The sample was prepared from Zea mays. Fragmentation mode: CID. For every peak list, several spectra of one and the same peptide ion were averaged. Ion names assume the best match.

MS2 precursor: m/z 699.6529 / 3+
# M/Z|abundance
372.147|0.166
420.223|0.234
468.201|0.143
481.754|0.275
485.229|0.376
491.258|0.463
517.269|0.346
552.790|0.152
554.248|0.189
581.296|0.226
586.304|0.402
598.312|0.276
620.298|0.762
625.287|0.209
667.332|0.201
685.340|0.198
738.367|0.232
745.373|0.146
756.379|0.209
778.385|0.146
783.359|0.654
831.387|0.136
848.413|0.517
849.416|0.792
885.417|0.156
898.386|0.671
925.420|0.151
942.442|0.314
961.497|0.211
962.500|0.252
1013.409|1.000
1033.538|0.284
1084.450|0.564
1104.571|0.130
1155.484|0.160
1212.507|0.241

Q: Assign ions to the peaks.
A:
y3+: 420.223
b5-NH3+: 468.201
b5+: 485.229
y4+: 491.258
b6+: 598.312
y5+: 620.298
b7-H2O+: 667.332
b7+: 685.340
b8-H2O+: 738.367
b8+: 756.379
y6+: 783.359
b9+: 885.417
y7+: 898.386
b10-NH3+: 925.420
b10+: 942.442
y8+: 1013.409
y9+: 1084.450
y10+: 1155.484
y11+: 1212.507

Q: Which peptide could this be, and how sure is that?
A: AINDALSAEGAADDYEAC(+57.02)LK
Estimated confidence: 0.99

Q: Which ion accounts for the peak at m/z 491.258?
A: m/z 491.258 is identified as y4+, representing the last 4 residues (ACLK), charge 1+.

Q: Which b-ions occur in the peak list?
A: b5, b6, b7, b8, b9 and b10.